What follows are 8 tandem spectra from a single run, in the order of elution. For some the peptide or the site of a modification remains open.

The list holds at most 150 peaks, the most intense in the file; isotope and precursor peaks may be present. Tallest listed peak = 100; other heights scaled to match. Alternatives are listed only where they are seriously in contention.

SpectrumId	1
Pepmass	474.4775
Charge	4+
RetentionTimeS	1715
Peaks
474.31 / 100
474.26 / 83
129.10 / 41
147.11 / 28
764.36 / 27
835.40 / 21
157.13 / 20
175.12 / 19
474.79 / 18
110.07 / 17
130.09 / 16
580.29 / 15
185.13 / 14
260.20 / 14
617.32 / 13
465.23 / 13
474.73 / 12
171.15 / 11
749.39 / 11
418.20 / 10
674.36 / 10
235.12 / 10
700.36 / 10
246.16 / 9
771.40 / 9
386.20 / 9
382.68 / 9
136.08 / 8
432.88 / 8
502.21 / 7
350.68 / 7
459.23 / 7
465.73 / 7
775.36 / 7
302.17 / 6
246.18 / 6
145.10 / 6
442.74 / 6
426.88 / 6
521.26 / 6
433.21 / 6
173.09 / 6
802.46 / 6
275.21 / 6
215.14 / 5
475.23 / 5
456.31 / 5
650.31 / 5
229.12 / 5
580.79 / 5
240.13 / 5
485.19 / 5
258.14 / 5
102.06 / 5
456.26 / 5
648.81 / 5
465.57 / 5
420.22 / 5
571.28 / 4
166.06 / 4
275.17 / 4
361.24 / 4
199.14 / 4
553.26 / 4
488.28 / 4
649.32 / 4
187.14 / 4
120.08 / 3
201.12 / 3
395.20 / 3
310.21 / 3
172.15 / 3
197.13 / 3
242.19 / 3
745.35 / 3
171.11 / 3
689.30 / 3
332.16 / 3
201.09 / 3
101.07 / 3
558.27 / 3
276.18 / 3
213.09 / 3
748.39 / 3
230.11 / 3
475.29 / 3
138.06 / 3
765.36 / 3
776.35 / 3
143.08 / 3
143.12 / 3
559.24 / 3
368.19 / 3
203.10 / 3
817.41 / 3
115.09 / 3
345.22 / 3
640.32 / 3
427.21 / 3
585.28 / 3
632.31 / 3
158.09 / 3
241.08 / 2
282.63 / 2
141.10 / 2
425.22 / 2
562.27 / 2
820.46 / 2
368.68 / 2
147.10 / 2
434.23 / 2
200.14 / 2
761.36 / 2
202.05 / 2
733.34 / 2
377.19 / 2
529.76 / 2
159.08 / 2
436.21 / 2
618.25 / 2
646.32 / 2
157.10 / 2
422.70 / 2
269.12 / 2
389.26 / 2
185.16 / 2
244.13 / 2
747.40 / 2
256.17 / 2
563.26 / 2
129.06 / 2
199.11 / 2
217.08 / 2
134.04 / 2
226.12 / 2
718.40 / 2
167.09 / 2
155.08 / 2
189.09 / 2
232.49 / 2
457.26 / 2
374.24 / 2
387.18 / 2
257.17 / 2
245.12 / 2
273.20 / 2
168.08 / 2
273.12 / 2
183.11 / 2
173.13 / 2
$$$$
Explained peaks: 175.12 y1+; 420.22 y4+; 521.26 y5+; 650.31 y6+; 422.70 y7++; 529.76 y9++; 580.29 y10++; 648.81 y11++; 432.88 y11+++; 465.23 y12+++; 258.14 b2+; 387.18 b3+; 502.21 b4+; 158.09 y1-NH3+; 245.12 y2-NH3+; 332.16 y3-NH3+; 632.31 y6-H2O+; 571.28 y10-H2O++; 640.32 y11-NH3++; 240.13 b2-H2O+; 485.19 b4-NH3+; 102.06 immonium E; 110.07 immonium H; 433.21 y11+++ isotope; 465.57 y12+++ isotope; 580.79 y10++ isotope
Candidates:
* KEEDPHTTLH[Carbamidomethyl]ETASSR (leaning, 65%)
Neutral mass: 1893.881 Da

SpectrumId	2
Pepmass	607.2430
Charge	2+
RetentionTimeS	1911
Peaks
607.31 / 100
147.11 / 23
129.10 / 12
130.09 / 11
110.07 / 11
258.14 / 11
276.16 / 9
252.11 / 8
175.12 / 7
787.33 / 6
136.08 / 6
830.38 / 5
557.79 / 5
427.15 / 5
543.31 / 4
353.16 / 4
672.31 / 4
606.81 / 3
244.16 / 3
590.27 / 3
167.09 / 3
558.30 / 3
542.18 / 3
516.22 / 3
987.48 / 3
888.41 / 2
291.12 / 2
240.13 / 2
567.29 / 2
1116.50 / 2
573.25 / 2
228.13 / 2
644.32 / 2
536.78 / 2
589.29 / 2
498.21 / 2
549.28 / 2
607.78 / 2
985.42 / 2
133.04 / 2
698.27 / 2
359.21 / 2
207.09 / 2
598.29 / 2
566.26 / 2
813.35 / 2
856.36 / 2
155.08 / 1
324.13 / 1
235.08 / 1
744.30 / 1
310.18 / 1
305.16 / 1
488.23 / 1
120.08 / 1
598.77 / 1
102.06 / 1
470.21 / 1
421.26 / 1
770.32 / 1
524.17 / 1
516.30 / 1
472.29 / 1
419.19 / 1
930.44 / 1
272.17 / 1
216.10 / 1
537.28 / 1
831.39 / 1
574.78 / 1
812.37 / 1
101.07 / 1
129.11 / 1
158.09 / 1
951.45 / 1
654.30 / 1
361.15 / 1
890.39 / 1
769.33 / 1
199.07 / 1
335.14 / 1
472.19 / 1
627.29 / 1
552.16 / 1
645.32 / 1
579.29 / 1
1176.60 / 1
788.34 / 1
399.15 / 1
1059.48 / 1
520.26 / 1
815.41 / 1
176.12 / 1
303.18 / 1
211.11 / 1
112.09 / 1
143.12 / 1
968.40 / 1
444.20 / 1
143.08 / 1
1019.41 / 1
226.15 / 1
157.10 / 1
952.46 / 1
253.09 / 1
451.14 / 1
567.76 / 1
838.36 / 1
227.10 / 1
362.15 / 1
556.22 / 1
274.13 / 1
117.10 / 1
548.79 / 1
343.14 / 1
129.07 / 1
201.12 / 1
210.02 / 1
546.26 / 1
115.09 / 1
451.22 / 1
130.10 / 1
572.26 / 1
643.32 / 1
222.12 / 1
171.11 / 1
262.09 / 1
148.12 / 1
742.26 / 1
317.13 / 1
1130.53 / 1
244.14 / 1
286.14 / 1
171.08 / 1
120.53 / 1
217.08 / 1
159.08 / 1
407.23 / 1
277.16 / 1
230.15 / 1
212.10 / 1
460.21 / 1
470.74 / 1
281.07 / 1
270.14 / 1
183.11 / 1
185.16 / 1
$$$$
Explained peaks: 147.11 y1+; 276.16 y2+; 427.15 y3+; 542.18 y4+; 698.27 y6+; 252.11 b2+; 353.16 b3+; 516.22 b4+; 672.31 b6+; 787.33 b7+; 129.10 y1-H2O+; 130.09 y1-NH3+; 258.14 y2-H2O+; 524.17 y4-H2O+; 235.08 b2-NH3+; 335.14 b3-H2O+; 498.21 b4-H2O+; 556.22 b5-NH3+; 654.30 b6-H2O+; 770.32 b7-NH3+; 488.23 a4+; 157.10 int(GV); 216.10 int(NT); 102.06 immonium E; 110.07 immonium H; 136.08 immonium Y; 130.10 y1-H2O+ isotope; 148.12 y1+ isotope; 277.16 y2+ isotope; 788.34 b7+ isotope
Candidates:
* HNTYGVDC[Trioxidation]EK (fairly confident, 90%)
Calculated monoisotopic mass: 1212.4717 Da
Mass error: -0.2 ppm
Neutral mass: 1212.471 Da

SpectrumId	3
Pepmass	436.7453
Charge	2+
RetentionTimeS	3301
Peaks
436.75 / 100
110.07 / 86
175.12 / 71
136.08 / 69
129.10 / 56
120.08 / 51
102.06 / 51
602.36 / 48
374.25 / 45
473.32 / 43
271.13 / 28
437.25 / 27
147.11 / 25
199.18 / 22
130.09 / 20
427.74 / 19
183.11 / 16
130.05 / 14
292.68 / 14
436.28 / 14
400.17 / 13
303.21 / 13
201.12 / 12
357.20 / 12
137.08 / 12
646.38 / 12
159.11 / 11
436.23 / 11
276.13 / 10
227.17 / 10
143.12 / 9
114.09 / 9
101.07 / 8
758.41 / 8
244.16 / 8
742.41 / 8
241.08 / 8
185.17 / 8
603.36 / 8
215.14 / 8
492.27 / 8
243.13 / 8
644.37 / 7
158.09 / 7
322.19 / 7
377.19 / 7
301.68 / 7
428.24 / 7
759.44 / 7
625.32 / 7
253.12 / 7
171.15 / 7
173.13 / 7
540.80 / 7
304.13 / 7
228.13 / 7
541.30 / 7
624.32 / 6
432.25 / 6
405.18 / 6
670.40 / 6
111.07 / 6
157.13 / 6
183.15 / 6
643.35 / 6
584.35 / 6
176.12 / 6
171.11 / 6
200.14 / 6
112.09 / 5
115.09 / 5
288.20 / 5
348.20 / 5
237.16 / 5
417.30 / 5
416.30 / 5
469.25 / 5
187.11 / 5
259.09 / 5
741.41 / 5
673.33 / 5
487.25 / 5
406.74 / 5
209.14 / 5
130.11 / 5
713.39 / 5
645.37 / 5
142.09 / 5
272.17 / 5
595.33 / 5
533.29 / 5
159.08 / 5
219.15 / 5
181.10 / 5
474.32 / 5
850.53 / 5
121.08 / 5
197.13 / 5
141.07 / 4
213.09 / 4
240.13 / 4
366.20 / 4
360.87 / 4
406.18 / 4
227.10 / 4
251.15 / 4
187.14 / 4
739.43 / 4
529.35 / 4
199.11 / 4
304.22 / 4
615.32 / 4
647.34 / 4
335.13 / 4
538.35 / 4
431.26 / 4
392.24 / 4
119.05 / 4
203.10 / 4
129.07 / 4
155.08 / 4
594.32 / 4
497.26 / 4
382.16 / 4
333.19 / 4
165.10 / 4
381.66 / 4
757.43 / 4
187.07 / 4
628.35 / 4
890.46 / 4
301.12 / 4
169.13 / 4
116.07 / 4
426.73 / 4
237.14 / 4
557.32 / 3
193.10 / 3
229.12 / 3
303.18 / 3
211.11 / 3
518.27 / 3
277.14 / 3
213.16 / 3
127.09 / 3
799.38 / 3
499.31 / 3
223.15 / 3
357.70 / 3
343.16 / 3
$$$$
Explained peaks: 175.12 y1+; 303.21 y2+; 374.25 y3+; 473.32 y4+; 237.16 y4++; 602.36 y5+; 301.68 y5++; 366.20 y6++; 142.09 b1+; 271.13 b2+; 400.17 b3+; 158.09 y1-NH3+; 584.35 y5-H2O+; 292.68 y5-H2O++; 713.39 y6-H2O+; 357.20 y6-H2O++; 253.12 b2-H2O+; 382.16 b3-H2O+; 114.09 a1+; 243.13 a2+; 427.74 precursor-H2O++; 102.06 immonium E; 112.09 immonium R-NH3; 176.12 y1+ isotope; 304.22 y2+ isotope; 357.70 y6-H2O++ isotope; 428.24 precursor-H2O++ isotope; 474.32 y4+ isotope; 603.36 y5+ isotope
Candidates:
* [Formyl]-LEEVAKR (fairly confident, 90%)
Calculated monoisotopic mass: 871.4763 Da
Mass error: -0.3 ppm
Neutral mass: 871.476 Da

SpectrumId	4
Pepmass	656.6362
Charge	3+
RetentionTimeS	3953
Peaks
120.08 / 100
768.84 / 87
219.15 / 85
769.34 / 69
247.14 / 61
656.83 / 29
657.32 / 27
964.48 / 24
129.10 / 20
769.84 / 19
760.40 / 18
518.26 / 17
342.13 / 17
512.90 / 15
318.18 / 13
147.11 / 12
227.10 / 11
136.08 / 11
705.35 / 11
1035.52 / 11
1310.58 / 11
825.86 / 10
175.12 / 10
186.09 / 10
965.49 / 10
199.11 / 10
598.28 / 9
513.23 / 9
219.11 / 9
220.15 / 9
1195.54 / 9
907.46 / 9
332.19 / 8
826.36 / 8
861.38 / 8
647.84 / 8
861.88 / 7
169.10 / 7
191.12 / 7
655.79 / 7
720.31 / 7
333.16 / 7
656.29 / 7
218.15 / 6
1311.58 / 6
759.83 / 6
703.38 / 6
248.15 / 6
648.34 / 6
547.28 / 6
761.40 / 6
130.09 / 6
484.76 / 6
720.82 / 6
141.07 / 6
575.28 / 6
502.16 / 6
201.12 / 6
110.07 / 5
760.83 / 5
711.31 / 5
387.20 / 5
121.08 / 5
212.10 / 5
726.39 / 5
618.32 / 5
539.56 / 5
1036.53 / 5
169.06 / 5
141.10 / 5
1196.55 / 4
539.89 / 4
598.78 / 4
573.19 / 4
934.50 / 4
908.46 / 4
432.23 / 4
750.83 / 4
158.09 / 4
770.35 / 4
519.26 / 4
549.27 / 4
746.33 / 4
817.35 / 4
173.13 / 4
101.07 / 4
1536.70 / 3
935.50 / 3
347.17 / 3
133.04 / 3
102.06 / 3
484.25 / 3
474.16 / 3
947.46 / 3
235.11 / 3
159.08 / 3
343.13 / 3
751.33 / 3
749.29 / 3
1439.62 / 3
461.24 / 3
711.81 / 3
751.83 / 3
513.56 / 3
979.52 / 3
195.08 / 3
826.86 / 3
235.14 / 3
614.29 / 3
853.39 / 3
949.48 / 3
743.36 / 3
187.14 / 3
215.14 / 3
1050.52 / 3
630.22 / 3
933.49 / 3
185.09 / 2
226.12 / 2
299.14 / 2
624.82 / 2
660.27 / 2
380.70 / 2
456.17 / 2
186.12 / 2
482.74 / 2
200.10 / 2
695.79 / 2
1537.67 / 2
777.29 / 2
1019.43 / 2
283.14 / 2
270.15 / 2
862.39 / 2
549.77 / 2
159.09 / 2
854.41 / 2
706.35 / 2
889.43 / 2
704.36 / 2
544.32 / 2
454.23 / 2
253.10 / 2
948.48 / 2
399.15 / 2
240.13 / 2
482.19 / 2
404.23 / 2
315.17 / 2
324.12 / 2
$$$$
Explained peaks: 147.11 y1+; 218.15 y2+; 332.19 y3+; 461.24 y4+; 518.26 y5+; 703.38 y6+; 760.40 y7+; 380.70 y7++; 907.46 y8+; 454.23 y8++; 964.48 y9+; 482.74 y9++; 1035.52 y10+; 1195.54 y11+; 598.28 y11++; 1310.58 y12+; 1439.62 y13+; 720.31 y13++; 768.84 y14++; 825.86 y15++; 861.38 y16++; 247.14 b2+; 318.18 b3+; 432.23 b4+; 129.10 y1-H2O+; 130.09 y1-NH3+; 201.12 y2-NH3+; 315.17 y3-NH3+; 743.36 y7-NH3+; 947.46 y9-NH3+; 711.31 y13-H2O++; 759.83 y14-H2O++; 817.35 y15-NH3++; 219.15 a2+; 404.23 a4+; 158.09 int(AN-CO); 186.09 int(AN); 191.12 int(FA-CO); 199.11 int(PE-CO); 212.10 int(NP); 219.11 int(FA); 227.10 int(PE); 283.14 int(ANP); 324.12 int(PED-H2O); 333.16 int(FAN); 342.13 int(PED); 456.17 int(NPED); 502.16 int(PEDC[Carbamidomethyl]); 573.19 int(PEDC[Carbamidomethyl]A); 630.22 int(PEDC[Carbamidomethyl]AG); 102.06 immonium E; 120.08 immonium F; 133.04 immonium C(cam); 121.08 immonium F isotope; 220.15 a2+ isotope; 248.15 b2+ isotope; 343.13 int(PED) isotope; 519.26 y5+ isotope; 598.78 y11++ isotope; 711.81 y13-H2O++ isotope; 720.82 y13++ isotope; 761.40 y7+ isotope; 769.34 y14++ isotope; 769.84 y14++ 2nd isotope; 770.35 y14++ 3rd isotope; 826.36 y15++ isotope; 826.86 y15++ 2nd isotope; 861.88 y16++ isotope; 862.39 y16++ 2nd isotope; 908.46 y8+ isotope; 965.49 y9+ isotope; 1036.53 y10+ isotope; 1196.55 y11+ isotope; 1311.58 y12+ isotope
Candidates:
* VFANPEDC[Carbamidomethyl]AGFGK[Carbamidomethyl]GENAK (leaning, 70%)
Neutral mass: 1966.887 Da

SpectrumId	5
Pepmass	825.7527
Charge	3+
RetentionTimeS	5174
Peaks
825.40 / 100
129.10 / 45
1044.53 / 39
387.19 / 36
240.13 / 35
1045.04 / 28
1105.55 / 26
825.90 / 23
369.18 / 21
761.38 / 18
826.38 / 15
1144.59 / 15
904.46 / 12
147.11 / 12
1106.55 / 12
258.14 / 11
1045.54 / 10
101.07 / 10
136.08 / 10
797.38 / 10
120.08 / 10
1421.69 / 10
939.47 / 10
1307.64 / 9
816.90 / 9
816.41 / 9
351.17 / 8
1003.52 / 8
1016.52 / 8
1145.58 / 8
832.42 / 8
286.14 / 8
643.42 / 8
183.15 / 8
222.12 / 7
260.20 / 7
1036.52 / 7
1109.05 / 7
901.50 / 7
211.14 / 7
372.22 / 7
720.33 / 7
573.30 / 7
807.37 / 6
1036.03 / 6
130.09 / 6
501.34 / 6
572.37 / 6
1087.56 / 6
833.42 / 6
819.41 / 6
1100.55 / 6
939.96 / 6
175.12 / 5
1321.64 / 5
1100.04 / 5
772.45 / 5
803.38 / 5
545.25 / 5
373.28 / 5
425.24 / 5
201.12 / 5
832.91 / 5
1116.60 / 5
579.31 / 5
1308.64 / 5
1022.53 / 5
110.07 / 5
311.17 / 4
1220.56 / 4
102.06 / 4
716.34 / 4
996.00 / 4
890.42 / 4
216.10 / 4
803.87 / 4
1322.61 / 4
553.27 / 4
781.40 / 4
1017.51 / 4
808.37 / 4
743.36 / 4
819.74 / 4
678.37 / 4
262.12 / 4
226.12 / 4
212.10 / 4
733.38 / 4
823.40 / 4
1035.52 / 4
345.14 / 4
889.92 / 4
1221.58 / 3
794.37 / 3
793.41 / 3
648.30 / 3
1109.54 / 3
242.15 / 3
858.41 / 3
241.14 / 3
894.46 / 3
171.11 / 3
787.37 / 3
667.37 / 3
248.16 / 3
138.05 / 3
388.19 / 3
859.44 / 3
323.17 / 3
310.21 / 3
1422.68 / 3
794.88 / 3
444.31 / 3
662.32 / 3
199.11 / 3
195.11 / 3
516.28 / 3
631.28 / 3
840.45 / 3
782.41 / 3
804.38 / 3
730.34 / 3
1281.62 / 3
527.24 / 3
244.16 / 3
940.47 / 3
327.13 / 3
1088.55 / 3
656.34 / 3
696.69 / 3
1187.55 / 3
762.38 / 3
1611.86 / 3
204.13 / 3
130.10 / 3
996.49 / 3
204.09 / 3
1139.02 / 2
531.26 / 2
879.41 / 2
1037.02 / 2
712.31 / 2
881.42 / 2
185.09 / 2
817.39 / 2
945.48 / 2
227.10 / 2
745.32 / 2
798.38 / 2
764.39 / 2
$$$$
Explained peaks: 147.11 y1+; 260.20 y2+; 373.28 y3+; 444.31 y4+; 501.34 y5+; 572.37 y6+; 643.42 y7+; 772.45 y8+; 901.50 y9+; 1016.52 y10+; 1087.56 y11+; 1144.59 y12+; 1307.64 y13+; 1421.69 y14+; 832.42 y16++; 889.92 y17++; 939.47 y18++; 996.00 y19++; 1044.53 y20++; 696.69 y20+++; 1109.05 y21++; 258.14 b2+; 387.19 b3+; 787.37 b14++; 129.10 y1-H2O+; 130.09 y1-NH3+; 823.40 y16-H2O++; 881.42 y17-NH3++; 1035.52 y20-H2O++; 1036.03 y20-NH3++; 1100.04 y21-H2O++; 240.13 b2-H2O+; 369.18 b3-H2O+; 185.09 b3-H2O++; 579.31 b5-H2O+; 678.37 b6-H2O+; 793.41 b7-H2O+; 1036.52 b9-NH3+; 102.06 a1+; 819.41 precursor-H2O+++; 183.15 int(PI-CO); 199.11 int(EP-CO); 211.14 int(PI); 227.10 int(EP); 242.15 int(GAL); 310.21 int(PIV); 425.24 int(PIVD); 136.08 immonium Y; 130.10 y1-H2O+ isotope; 241.14 b2-H2O+ isotope; 388.19 b3+ isotope; 819.74 precursor-H2O+++ isotope; 890.42 y17++ isotope; 996.49 y19++ isotope; 1045.04 y20++ isotope; 1045.54 y20++ 2nd isotope; 1100.55 y21-H2O++ isotope; 1308.64 y13+ isotope
Candidates:
* EKEPIVDNKNYGADEEAAGALLK picked at isotope +1 (confident, 99%)
Calculated monoisotopic mass: 2473.2336 Da
Neutral mass: 2474.236 Da (M+1 peak)

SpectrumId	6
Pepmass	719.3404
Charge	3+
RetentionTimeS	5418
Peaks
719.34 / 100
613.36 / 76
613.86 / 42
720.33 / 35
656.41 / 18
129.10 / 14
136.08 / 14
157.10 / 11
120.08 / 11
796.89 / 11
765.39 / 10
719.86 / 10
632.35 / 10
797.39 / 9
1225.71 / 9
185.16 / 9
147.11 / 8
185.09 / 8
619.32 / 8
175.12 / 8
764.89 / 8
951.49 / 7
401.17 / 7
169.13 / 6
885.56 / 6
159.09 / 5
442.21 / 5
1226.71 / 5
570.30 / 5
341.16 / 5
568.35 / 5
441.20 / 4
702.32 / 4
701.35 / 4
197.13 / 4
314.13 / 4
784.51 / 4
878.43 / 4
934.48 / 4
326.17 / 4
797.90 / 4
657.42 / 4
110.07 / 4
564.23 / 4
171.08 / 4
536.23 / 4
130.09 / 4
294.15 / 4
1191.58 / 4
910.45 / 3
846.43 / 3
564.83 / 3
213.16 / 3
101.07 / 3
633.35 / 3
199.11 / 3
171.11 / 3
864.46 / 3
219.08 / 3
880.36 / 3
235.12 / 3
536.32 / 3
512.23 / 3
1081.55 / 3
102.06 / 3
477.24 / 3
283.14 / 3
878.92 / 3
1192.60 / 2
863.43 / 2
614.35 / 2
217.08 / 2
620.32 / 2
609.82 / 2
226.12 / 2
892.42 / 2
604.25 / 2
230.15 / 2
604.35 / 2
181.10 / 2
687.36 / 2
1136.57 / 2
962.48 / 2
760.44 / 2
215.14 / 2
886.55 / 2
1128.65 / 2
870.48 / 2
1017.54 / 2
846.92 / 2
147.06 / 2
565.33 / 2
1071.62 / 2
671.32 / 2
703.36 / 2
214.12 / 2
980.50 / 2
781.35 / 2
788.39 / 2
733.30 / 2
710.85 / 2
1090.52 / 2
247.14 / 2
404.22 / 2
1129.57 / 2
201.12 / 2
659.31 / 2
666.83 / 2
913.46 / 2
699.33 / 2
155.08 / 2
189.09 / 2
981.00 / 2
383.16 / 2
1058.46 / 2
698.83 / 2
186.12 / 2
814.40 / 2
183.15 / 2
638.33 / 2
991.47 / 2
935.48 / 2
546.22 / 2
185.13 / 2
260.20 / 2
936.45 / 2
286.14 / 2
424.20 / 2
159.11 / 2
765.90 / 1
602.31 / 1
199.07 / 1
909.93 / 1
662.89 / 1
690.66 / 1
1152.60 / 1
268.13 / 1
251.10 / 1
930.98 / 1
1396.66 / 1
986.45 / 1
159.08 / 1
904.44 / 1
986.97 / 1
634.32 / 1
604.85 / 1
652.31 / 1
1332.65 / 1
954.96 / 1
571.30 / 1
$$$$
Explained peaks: 147.11 y1+; 294.15 y2+; 632.35 y5+; 760.44 y6+; 934.48 y7+; 1081.55 y8+; 634.32 y10++; 1396.66 y11+; 698.83 y11++; 796.89 y13++; 878.43 y14++; 986.45 y16++; 185.09 b2+; 286.14 b3+; 401.17 b4+; 564.23 b5+; 129.10 y1-H2O+; 130.09 y1-NH3+; 230.15 y2-CH4SO+; 568.35 y5-CH4SO+; 666.83 y11-CH4SO++; 764.89 y13-CH4SO++; 846.43 y14-CH4SO++; 268.13 b3-H2O+; 383.16 b4-H2O+; 546.22 b5-H2O+; 157.10 a2+; 536.23 a5+; 719.34 precursor+++; 314.13 int(PTD); 326.17 int(PVE); 441.20 int(PVED); 512.23 int(PVEDA); 101.07 immonium Q; 102.06 immonium E; 120.08 immonium F; 136.08 immonium Y; 633.35 y5+ isotope; 699.33 y11++ isotope; 765.39 y13-CH4SO++ isotope; 765.90 y13-CH4SO++ 2nd isotope; 797.39 y13++ isotope; 797.90 y13++ 2nd isotope; 878.92 y14++ isotope; 935.48 y7+ isotope
Candidates:
* SPTDYPVEDAFC[Propionamide]KPQLM[Oxidation]K (fairly confident, 90%)
Calculated monoisotopic mass: 2154.9966 Da
Mass error: +1.3 ppm
Neutral mass: 2154.999 Da

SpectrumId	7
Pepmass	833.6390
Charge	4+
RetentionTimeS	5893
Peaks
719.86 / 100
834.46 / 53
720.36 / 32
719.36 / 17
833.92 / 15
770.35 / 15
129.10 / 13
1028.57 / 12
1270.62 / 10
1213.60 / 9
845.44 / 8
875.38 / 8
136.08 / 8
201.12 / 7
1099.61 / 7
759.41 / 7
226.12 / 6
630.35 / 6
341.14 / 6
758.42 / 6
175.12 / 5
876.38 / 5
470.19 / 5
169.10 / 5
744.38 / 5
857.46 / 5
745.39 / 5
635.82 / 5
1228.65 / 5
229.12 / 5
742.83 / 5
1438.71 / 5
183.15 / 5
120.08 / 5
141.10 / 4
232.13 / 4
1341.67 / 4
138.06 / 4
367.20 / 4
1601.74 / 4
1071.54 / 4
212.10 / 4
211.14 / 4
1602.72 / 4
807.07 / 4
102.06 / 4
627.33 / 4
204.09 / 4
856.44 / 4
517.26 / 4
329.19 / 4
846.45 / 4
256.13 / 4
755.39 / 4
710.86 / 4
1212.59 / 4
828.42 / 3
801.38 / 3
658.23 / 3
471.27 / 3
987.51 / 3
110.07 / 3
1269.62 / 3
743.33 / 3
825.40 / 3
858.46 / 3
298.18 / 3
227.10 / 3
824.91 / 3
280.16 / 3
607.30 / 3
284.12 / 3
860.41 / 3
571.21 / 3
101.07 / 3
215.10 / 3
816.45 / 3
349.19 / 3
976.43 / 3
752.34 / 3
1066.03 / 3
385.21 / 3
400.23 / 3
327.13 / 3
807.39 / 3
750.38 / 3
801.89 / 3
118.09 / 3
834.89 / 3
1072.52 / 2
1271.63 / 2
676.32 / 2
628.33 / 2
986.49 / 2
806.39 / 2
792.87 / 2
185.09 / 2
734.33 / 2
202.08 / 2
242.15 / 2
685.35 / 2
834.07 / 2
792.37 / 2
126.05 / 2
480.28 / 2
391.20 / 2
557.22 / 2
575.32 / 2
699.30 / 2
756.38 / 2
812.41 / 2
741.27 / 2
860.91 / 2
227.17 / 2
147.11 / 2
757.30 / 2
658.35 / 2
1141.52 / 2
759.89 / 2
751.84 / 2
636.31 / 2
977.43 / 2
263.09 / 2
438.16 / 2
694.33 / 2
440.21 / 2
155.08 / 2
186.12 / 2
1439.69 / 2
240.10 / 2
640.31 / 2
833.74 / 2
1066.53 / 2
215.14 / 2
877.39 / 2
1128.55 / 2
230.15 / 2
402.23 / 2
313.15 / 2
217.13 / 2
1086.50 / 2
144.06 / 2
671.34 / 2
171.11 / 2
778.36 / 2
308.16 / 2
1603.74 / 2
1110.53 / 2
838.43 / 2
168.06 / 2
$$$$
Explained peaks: 118.09 y1+; 232.13 y2+; 875.38 y8+; 976.43 y9+; 402.23 b4+; 517.26 b5+; 630.35 b6+; 758.42 b7+; 845.44 b8+; 1071.54 b10+; 1128.55 b11+; 751.84 b15++; 1601.74 b16+; 801.38 b16++; 215.10 y2-NH3+; 385.21 b4-NH3+; 828.42 b8-NH3+; 699.30 b14-H2O++; 742.83 b15-H2O++; 792.37 b16-H2O++; 792.87 b16-NH3++; 101.07 immonium Q; 102.06 immonium E; 743.33 b15-H2O++ isotope; 752.34 b15++ isotope; 846.45 b8+ isotope; 876.38 y8+ isotope; 977.43 y9+ isotope
Candidates:
* KSSVDIQSPEGGDN[Deamidated]SVPLSSIEQTPNEESSNV (leaning, 80%)
Neutral mass: 3330.527 Da

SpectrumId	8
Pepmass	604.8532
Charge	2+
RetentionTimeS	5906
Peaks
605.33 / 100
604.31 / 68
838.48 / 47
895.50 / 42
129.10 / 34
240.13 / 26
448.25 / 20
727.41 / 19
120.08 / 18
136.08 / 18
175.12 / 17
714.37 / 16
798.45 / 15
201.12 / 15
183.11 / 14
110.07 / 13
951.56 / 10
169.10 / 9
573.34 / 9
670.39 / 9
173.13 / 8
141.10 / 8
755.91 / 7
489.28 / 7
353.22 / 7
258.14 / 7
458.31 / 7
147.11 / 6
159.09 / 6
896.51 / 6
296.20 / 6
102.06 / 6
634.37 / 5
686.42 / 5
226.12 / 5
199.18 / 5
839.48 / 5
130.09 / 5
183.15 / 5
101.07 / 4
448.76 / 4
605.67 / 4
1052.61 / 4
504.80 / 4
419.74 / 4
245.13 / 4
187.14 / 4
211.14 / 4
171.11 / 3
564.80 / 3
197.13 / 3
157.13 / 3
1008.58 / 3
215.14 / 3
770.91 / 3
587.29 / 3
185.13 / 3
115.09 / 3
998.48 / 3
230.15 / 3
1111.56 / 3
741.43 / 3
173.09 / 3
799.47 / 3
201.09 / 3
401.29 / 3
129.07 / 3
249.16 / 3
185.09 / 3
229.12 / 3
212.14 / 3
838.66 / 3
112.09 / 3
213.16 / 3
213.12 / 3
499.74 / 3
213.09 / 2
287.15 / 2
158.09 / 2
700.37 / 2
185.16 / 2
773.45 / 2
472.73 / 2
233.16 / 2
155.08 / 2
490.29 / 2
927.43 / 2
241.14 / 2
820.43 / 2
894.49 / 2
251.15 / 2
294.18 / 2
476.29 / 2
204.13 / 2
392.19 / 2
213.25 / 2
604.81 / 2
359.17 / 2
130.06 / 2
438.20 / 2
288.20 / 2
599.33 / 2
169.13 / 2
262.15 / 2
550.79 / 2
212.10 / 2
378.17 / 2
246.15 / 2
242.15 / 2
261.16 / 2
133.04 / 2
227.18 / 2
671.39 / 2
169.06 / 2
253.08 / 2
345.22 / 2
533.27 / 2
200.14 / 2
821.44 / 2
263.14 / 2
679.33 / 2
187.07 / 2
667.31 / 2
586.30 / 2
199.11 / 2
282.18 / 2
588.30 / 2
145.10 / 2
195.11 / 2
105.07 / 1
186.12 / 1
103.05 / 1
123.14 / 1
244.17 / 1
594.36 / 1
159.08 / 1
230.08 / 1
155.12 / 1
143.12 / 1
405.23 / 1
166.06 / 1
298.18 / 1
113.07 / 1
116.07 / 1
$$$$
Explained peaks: 175.12 y1+; 288.20 y2+; 401.29 y3+; 573.34 y4+; 670.39 y5+; 727.41 y6+; 798.45 y7+; 895.50 y8+; 448.25 y8++; 1008.58 y9+; 504.80 y9++; 201.12 b2+; 158.09 y1-NH3+; 183.11 b2-H2O+; 296.20 b3-H2O+; 173.13 a2+; 226.12 int(PAG); 112.09 immonium R-NH3; 448.76 y8++ isotope; 896.51 y8+ isotope
Candidates:
* VTLPAGPD[Carbamidomethyl]ILR (leaning, 70%)
Neutral mass: 1207.692 Da

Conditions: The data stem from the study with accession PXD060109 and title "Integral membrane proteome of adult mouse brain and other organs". Species of origin: Mus musculus. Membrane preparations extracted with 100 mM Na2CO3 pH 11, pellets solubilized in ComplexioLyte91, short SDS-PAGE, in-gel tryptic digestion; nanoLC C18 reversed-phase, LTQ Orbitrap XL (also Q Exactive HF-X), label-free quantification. The sample: genotype: wild type; material: lung; extract: integral membrane fraction (carbonate-extracted); time: adult. Digestion enzyme: trypsin.